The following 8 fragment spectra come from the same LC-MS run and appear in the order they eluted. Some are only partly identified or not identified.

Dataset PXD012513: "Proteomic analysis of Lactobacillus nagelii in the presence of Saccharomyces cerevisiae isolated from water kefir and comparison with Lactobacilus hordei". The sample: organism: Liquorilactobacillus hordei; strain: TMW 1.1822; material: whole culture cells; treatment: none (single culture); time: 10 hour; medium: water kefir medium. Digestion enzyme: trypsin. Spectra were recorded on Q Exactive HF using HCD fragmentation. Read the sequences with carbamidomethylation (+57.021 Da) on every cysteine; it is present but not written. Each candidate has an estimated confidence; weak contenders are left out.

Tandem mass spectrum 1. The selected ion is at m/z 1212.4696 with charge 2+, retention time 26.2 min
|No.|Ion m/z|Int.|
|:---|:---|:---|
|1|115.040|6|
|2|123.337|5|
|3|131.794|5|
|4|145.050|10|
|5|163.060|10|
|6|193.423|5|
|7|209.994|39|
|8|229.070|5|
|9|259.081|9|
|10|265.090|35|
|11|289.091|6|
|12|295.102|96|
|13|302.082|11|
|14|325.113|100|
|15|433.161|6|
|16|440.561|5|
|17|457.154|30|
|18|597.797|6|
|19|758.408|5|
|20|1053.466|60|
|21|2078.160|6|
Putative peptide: unassigned

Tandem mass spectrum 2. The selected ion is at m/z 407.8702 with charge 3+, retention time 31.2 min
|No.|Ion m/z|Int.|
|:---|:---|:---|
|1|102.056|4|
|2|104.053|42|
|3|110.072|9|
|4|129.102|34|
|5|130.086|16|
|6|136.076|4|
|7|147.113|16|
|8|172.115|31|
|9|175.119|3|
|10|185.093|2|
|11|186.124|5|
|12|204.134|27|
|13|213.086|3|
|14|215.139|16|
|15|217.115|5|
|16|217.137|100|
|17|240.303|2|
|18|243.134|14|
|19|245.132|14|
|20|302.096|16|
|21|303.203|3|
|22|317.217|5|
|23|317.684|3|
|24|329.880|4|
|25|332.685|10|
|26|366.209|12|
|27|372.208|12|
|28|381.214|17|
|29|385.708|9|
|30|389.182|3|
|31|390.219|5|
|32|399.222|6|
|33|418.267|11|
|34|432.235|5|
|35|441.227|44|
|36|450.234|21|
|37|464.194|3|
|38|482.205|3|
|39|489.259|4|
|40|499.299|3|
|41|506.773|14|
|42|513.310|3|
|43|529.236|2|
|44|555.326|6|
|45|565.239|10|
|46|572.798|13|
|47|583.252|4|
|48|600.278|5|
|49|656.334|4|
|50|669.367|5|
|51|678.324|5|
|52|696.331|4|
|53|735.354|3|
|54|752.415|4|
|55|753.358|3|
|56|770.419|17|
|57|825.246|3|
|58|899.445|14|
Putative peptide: no confident match

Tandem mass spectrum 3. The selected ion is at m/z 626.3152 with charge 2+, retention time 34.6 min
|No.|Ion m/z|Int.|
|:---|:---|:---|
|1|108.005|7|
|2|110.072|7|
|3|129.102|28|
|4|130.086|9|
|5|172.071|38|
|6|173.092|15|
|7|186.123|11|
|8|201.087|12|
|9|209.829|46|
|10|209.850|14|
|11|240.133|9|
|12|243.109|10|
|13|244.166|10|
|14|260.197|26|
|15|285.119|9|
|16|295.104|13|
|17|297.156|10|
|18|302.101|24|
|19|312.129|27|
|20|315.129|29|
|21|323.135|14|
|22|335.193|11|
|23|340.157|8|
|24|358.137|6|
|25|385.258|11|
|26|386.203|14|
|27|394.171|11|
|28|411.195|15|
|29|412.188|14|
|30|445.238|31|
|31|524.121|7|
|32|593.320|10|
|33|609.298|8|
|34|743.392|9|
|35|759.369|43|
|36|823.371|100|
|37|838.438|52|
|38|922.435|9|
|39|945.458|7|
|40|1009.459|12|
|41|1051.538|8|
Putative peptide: AENVYDGKDLK
Estimated confidence: 60%
Other possibilities: none
Peaks accounted for: y(1)-H2O at 129.102; y(1)-NH3 at 130.086; a(2) at 173.092; b(2) at 201.087; y(2) at 260.197; b(3) at 315.129; y(7) at 838.438; y(9) at 1051.538

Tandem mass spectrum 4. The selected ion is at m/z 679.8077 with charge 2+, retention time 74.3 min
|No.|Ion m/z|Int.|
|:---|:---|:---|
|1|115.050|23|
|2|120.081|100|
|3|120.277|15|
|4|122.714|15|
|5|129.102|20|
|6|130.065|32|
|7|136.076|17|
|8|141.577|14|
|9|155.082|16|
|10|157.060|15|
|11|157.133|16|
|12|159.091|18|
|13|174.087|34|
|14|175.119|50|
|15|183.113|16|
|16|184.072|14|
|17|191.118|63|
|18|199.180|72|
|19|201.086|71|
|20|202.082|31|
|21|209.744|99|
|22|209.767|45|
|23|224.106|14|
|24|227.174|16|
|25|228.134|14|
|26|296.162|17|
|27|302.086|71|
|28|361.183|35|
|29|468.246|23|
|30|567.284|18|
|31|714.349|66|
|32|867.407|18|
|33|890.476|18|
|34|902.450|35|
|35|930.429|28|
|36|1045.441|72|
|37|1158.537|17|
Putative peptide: EAIDSEFGSFEK
Estimated confidence: 90%
Other possibilities: none
PTMs: none
Formula: C60H87N13O23
Calculated mass: 1357.6038 Da
Share of listed intensity explained: 33%
Bond coverage: 5 of 11
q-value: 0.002
From protein: Superoxide dismutase (BSQ49_09750, A0A3Q8CTC9)
Peaks accounted for: Imm-F at 120.081; y(1)-H2O at 129.102; b(2) at 201.086; b(3)-H2O at 296.162; y(5) at 567.284; y(6) at 714.349; y(8) at 930.429; y(9) at 1045.441; y(10) at 1158.537

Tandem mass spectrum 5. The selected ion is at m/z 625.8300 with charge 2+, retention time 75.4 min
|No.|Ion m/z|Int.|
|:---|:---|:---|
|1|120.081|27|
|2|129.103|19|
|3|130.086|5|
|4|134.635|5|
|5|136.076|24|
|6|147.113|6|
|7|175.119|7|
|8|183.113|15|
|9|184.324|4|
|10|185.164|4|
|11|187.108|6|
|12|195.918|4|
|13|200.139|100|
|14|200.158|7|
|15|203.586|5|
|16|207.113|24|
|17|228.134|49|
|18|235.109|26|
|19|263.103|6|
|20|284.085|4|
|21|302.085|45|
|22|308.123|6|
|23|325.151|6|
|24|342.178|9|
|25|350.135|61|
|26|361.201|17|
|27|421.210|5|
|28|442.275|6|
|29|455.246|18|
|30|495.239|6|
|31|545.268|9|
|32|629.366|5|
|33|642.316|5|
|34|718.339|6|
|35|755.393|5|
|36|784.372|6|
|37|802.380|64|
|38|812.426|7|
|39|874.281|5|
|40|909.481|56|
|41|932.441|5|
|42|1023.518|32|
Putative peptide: NINPGLNYFAK
Estimated confidence: 90%
Other possibilities: none
PTMs: none
Formula: C58H87N15O16
Calculated mass: 1249.6455 Da
Share of listed intensity explained: 51%
Bond coverage: 5 of 10
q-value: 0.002
From protein: ABC transporter substrate-binding protein (BSQ49_01990, A0A3Q8C8N1)
Peaks accounted for: Imm-F at 120.081; y(1)-H2O at 129.103; y(1)-NH3 at 130.086; Imm-Y at 136.076; y(1) at 147.113; a(2) at 200.139; b(2) at 228.134; b(3)-NH3 at 325.151; b(3) at 342.178; y(8)++ at 455.246; int. PGLNY at 545.268; y(5) at 642.316; y(7) at 812.426; y(8) at 909.481; y(9) at 1023.518

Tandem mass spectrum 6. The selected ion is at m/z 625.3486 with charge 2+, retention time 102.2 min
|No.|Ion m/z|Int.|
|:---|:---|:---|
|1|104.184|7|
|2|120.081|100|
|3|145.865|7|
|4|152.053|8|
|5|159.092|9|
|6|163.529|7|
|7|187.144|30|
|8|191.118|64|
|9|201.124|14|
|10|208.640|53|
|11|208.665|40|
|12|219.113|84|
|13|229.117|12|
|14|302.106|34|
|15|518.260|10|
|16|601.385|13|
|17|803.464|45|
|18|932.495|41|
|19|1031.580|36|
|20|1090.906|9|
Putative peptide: FAVEMAEVILK
Estimated confidence: 80%
Other possibilities: none
Peaks accounted for: Imm-F at 120.081; a(2) at 191.118; int. VE-CO at 201.124; b(2) at 219.113; int. VE at 229.117; y(5) at 601.385; y(7) at 803.464; y(8) at 932.495; y(9) at 1031.580

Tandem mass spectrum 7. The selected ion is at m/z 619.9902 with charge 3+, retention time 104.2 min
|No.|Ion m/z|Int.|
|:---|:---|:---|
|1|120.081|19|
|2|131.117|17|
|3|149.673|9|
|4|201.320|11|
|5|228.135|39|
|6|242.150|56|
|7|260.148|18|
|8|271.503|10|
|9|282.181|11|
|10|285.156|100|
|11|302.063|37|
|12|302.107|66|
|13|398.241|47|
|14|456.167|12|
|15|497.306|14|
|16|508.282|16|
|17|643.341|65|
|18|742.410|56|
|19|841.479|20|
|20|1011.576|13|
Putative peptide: no reliable match

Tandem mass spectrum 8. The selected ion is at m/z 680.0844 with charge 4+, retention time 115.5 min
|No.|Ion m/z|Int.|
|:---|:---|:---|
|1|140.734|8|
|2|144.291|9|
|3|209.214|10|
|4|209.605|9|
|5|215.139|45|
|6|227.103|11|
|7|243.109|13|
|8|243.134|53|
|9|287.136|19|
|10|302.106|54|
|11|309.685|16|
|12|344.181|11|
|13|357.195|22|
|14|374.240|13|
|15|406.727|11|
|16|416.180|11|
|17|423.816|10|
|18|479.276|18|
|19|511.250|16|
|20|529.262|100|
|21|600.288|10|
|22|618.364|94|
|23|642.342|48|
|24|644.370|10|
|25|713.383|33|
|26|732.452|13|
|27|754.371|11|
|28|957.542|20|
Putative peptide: not identified